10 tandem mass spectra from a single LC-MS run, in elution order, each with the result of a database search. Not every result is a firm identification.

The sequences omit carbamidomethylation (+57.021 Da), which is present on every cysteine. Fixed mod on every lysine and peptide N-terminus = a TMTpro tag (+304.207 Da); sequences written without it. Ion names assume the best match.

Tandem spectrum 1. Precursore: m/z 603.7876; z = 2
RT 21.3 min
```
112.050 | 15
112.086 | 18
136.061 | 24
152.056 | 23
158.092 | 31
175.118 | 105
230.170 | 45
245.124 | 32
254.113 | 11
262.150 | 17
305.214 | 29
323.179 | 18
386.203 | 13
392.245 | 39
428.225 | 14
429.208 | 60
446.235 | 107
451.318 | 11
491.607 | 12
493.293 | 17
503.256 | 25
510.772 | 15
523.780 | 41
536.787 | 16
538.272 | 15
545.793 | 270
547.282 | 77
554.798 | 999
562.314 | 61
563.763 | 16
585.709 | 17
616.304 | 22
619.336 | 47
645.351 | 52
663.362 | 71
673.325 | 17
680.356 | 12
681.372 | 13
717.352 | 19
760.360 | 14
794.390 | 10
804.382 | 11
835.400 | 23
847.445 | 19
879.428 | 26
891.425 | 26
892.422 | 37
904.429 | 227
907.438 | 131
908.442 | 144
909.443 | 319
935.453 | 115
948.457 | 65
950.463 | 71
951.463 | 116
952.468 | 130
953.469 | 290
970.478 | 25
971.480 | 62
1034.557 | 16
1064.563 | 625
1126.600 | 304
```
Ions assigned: 175.118 [y1] | 262.150 [y2] | 446.235 [y4] | 547.282 [y5] | 392.245 [b1] | 493.293 [b2] | 158.092 [y1-NH3] | 245.124 [y2-NH3] | 428.225 [y4-H2O] | 429.208 [y4-NH3] | 616.304 [y6-H3PO4] | 717.352 [y7-H3PO4] | 562.314 [b3-H3PO4] | 663.362 [b4-H3PO4] | 847.445 [b6-H3PO4] | 554.798 [p-H3PO4++] | 112.086 [immonium R-NH3] | 305.214 [tag ion]
Potential peptides:
- STS(ph)TPSSR (good, 95%)
Mods: phosphorylation on S3 | Theoretical neutral mass: 1205.5614 Da | Intensity explained: 33%

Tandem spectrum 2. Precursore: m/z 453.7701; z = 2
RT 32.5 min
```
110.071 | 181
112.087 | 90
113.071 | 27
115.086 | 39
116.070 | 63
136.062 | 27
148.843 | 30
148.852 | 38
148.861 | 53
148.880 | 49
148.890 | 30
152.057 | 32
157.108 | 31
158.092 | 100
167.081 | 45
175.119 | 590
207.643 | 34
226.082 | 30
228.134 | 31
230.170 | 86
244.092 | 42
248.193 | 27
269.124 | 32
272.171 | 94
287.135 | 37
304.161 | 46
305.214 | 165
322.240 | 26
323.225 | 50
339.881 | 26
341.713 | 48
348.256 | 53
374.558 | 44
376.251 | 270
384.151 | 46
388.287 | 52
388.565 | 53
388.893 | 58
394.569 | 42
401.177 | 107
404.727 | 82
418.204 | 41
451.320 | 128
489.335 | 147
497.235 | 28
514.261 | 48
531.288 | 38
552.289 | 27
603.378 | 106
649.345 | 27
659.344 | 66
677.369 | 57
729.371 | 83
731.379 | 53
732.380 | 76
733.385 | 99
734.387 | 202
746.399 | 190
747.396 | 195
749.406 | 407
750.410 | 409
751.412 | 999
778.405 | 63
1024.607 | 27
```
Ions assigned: nothing assigned
Potential peptides: no reliable match

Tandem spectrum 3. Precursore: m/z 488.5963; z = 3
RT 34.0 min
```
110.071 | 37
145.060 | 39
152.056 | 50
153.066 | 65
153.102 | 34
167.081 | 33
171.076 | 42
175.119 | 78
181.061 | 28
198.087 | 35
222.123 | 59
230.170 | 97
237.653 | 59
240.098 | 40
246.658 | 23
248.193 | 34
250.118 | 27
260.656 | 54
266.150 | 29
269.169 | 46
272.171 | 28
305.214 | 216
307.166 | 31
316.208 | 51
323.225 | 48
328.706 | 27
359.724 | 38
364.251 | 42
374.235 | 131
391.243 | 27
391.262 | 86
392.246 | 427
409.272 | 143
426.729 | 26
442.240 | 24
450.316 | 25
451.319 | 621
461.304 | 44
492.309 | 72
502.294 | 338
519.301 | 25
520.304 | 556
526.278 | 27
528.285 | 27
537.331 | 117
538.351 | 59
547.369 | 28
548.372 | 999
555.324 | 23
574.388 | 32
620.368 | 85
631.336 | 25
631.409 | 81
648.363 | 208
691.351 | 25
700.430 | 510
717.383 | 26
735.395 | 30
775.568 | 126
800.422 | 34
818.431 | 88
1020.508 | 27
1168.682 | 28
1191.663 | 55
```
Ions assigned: 451.319 [y1] | 548.372 [y2] | 392.246 [b1] | 520.304 [b2] | 648.363 [b3] | 735.395 [b4] | 631.409 [y3-H3PO4] | 316.208 [y3-H3PO4++] | 359.724 [y4-H3PO4++] | 502.294 [b2-H2O] | 631.336 [b3-NH3] | 717.383 [b4-H2O] | 818.431 [b5-H3PO4] | 364.251 [a1] | 492.309 [a2] | 620.368 [a3] | 305.214 [tag ion]
Potential peptides:
- SQQST(ph)PK (firm, 98%)
Mods: phosphorylation on T5 | Theoretical neutral mass: 1462.7678 Da | Intensity explained: 59%

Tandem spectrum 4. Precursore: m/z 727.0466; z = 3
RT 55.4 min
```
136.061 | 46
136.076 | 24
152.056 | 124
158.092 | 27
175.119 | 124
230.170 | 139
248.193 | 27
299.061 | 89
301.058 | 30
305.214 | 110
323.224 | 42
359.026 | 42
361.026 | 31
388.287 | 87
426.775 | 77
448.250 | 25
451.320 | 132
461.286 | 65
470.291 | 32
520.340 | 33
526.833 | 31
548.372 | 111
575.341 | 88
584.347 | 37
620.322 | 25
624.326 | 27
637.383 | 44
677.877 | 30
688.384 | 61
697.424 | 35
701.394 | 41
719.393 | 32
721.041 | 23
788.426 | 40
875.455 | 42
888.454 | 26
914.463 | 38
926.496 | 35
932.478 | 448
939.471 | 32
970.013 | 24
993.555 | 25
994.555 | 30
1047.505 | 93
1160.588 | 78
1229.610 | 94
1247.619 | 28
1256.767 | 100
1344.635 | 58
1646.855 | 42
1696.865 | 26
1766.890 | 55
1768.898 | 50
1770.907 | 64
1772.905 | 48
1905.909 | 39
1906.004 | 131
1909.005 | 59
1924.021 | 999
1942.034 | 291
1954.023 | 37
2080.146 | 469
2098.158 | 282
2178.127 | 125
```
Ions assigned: nothing assigned
Potential peptides: unassigned

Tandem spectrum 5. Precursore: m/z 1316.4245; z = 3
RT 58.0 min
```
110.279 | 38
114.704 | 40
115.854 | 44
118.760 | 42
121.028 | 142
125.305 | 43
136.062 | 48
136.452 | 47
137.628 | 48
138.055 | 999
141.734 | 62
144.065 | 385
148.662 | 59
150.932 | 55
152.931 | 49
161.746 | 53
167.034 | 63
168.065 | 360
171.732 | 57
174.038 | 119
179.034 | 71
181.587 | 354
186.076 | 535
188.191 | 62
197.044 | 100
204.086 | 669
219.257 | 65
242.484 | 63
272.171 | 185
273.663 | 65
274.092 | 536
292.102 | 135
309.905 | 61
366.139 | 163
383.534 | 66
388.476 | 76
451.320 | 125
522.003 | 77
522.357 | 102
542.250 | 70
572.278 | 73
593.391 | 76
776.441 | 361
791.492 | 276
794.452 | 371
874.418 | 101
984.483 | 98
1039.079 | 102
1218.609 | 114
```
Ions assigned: nothing assigned
Potential peptides: no confident match

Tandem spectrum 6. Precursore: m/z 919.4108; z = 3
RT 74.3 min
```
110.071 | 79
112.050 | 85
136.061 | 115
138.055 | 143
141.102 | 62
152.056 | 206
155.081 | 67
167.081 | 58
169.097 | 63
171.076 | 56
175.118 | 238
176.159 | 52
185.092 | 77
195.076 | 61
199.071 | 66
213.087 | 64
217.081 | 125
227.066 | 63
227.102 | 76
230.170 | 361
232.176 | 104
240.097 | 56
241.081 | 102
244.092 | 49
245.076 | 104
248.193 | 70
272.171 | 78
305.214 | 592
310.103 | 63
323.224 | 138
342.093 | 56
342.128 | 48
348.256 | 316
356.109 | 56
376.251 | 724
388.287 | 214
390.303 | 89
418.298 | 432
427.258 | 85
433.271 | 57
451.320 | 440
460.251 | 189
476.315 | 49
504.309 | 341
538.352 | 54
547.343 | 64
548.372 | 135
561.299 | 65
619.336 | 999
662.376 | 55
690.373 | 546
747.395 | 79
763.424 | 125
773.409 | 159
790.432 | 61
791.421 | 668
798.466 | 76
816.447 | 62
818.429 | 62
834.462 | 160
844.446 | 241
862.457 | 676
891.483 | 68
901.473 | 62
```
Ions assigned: nothing assigned
Potential peptides: unknown

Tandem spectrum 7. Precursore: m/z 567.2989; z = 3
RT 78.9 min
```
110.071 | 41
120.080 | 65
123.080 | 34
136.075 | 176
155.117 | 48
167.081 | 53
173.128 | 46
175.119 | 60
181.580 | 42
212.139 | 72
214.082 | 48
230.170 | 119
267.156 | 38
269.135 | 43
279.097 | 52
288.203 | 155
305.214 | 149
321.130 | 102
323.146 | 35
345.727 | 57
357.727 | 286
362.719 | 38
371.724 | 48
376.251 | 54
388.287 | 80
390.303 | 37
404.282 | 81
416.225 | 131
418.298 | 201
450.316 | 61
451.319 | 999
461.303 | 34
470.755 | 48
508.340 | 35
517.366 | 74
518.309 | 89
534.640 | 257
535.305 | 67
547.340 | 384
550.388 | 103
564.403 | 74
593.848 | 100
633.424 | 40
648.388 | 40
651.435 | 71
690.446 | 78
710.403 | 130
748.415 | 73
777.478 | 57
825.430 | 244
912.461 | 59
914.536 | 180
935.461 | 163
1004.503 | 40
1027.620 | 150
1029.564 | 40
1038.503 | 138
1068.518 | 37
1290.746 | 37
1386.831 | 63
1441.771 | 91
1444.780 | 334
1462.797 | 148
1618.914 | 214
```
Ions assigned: 451.319 [y1] | 564.403 [y2] | 418.298 [b1] | 547.340 [b2] | 710.403 [b3] | 825.430 [b4] | 912.461 [b5] | 633.424 [y3-H3PO4] | 690.446 [y4-H3PO4] | 345.727 [y4-H3PO4++] | 777.478 [y5-H3PO4] | 1038.503 [b7-H3PO4] | 390.303 [a1] | 534.640 [p-H3PO4+++] | 279.097 [internal YD] | 136.075 [immonium Y] | 305.214 [tag ion]
Potential peptides:
- LEYDSGS(ph)LK (firm, 98%)
Mods: phosphorylation on S7 | Theoretical neutral mass: 1698.8727 Da | Intensity explained: 44%

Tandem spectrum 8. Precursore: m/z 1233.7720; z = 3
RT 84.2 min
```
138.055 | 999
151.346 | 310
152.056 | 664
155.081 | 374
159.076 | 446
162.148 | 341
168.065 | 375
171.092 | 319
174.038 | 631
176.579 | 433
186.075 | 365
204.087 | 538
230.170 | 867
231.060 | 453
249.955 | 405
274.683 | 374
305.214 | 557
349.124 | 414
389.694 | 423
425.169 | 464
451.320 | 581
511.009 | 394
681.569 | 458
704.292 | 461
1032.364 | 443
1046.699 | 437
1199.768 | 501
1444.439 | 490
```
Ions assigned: nothing assigned
Potential peptides: none found

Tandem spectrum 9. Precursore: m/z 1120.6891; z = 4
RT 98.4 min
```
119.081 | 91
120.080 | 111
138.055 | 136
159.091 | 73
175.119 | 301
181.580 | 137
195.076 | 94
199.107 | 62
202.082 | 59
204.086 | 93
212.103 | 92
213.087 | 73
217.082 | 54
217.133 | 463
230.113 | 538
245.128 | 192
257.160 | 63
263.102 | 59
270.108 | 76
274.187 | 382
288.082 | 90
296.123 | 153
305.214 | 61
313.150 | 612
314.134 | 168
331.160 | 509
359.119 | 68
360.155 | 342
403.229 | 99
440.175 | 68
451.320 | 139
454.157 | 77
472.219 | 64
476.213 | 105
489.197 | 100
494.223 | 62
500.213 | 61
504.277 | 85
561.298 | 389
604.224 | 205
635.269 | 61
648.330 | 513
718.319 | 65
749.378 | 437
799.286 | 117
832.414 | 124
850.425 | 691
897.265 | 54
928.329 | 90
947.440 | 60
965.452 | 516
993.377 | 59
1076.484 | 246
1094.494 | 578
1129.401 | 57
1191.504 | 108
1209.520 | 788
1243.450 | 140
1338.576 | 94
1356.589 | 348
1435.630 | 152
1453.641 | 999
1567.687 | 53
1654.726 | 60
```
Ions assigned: nothing assigned
Potential peptides: unassigned

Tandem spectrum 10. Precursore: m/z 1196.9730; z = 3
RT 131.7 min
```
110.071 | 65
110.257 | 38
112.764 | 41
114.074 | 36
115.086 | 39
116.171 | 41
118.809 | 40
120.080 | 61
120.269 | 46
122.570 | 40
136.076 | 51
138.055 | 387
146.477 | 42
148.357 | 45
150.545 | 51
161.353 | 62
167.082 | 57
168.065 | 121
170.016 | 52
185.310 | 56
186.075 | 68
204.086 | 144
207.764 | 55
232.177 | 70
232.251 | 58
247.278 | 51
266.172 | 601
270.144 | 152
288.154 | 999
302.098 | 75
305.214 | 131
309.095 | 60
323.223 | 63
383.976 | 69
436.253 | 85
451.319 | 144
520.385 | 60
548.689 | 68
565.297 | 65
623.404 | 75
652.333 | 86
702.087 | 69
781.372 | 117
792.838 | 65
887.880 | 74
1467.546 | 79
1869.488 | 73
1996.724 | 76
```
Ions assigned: nothing assigned
Potential peptides: unassigned

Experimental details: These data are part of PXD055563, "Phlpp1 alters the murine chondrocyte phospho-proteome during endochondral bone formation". Sample: Mus musculus. Conditions of this sample: material: chondrocytes; extract: phosphopeptide enriched (Fe-NTA); fraction: 08. Digestion enzyme: trypsin. Instrument for these spectra: Orbitrap Fusion Lumos.